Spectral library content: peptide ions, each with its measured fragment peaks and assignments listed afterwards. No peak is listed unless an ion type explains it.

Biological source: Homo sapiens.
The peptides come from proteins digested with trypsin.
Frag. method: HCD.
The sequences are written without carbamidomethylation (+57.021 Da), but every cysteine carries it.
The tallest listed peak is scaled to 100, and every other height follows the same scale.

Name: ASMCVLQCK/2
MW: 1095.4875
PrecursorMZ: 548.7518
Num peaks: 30
129.102 21 y1-H2O
130.086 9 y1-NH3
131.081 17 a2
133.043 25 imm. C(cam)
147.113 18 y1
159.076 18 b2
232.111 24 int. CV-CO
242.150 14 int. LQ
260.106 25 int. CV
272.106 19 b3-H2O
289.097 6 int. QC
289.133 13 y2-H2O
290.116 9 b3
292.078 20 int. MC
307.143 100 y2
373.190 15 int. CVL
379.110 8 int. SMC
391.147 14 int. MCV
402.180 10 int. LQC
404.196 8 y6²⁺
417.191 32 y3-H2O
418.175 42 y3-NH3
435.202 33 y3
501.249 8 int. CVLQ
531.258 7 y4-NH3
647.354 52 y5
790.358 10 b7
807.385 81 y6
938.425 18 y7
1025.453 7 y8
Match probability: 0.99

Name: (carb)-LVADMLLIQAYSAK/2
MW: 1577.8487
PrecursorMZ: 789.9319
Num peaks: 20
129.103 56 a1
136.076 32 imm. Y
147.113 17 y1
157.097 82 b1
171.113 10 int. VA
256.166 78 b2
286.140 28 int. VAD
305.183 39 y3
327.203 27 b3
442.230 100 b4
468.246 28 y4
539.282 23 y5
573.270 44 b5
667.341 26 y6
686.354 30 b6
780.424 49 y7
893.510 42 y8
1006.591 26 y9
1252.660 17 y11
1323.694 20 y12
Match probability: 0.99